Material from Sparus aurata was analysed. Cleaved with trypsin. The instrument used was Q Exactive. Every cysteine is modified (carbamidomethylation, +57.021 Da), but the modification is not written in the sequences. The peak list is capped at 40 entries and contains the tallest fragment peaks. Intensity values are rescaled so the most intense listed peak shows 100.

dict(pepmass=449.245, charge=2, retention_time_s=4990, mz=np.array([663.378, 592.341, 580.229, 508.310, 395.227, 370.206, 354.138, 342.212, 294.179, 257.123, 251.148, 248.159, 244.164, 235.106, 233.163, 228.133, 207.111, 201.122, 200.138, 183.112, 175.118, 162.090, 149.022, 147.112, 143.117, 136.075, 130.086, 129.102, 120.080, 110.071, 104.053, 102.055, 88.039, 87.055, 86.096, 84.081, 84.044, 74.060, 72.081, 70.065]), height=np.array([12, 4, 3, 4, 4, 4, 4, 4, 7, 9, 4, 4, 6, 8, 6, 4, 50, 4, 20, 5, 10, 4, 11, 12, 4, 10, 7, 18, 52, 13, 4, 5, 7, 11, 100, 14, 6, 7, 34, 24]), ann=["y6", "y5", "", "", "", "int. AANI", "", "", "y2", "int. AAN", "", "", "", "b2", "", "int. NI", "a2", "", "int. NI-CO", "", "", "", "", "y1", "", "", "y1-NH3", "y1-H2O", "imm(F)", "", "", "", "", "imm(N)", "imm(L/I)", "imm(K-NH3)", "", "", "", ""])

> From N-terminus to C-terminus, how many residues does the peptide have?
Length: 8 residues.

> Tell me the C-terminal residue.
Lysine, symbol K.

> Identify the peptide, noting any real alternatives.
SFAANIFK (99%)

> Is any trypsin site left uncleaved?
No site was missed.

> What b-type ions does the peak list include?
b2.